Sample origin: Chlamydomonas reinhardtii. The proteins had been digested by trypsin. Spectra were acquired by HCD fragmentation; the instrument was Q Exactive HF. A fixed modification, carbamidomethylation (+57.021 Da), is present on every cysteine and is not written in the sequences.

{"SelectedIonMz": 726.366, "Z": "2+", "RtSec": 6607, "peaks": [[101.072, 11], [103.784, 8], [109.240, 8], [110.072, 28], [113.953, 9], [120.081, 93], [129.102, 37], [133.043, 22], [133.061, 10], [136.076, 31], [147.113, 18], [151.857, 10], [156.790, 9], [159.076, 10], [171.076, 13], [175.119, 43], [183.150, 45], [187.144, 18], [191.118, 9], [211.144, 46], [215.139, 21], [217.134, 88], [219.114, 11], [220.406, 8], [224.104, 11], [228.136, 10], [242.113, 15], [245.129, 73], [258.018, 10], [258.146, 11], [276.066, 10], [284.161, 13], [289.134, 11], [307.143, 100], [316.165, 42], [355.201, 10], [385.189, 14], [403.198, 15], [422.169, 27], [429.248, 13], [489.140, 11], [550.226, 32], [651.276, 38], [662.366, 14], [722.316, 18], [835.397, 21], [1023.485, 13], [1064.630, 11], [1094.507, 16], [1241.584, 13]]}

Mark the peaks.
147.113  y1 +K
307.143  y2 +C
422.169  y3 +D
550.226  y5 +GA
651.276  y6 +T
722.316  y7 +A
835.397  y8 +L
1023.485  y10 +ST
1094.507  y11 +A
1241.584  y12 +F
211.144  b2 +LP
429.248  b4 +FA
129.102  y1-H2O
289.134  y2-H2O
183.150  a2
159.076  internal AS
187.144  internal TL-CO
191.118  internal FA-CO
215.139  internal TL
217.134  internal PF-CO
219.114  internal FA
245.129  internal PF
276.066  internal DC
316.165  internal PFA
403.198  internal PFAS
120.081  Imm-F
133.043  Imm-C(cam)

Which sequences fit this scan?
LPFASTLATGADCK
P(correct): 0.99